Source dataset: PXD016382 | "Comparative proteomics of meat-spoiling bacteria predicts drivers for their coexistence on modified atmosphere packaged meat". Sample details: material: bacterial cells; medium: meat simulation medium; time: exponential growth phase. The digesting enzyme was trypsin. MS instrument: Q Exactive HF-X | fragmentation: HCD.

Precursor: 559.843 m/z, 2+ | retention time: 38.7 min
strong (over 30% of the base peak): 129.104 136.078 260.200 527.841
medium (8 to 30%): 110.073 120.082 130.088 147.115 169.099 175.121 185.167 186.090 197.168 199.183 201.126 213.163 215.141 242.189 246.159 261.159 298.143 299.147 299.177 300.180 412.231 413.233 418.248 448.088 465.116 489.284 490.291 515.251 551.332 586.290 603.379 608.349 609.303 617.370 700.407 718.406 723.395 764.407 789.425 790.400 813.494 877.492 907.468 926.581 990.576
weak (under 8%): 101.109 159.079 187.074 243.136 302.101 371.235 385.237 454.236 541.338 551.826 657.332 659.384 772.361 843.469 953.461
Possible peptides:
#1 KLLM[+15.9949]TELVR - 90%
Modified residues: oxidation on M4
Intensity explained: 25%
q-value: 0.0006
Precursor neutral mass: 1117.671 Da
Residues the ladder does not order: T5-V8
Fragment annotation: 101.109 [a1], 175.121 [y1], 242.189 [b2], 300.180 [y5-H2O²⁺], 527.841 [precursor-CH4SO²⁺], 551.332 [precursor-NH3²⁺], 617.370 [y5], 700.407 [y6-CH4SO], 764.407 [y6], 813.494 [y7-CH4SO], 877.492 [y7], 926.581 [y8-CH4SO], 990.576 [y8]
Probably co-isolated: AKEDAAADDADLTELK (3+), giving 147.115 [y1], 260.200 [y2], 490.291 [y4], 515.251 [b5], 586.290 [b6], 603.379 [y5], 657.332 [b7], 718.406 [y6], 772.361 [b8]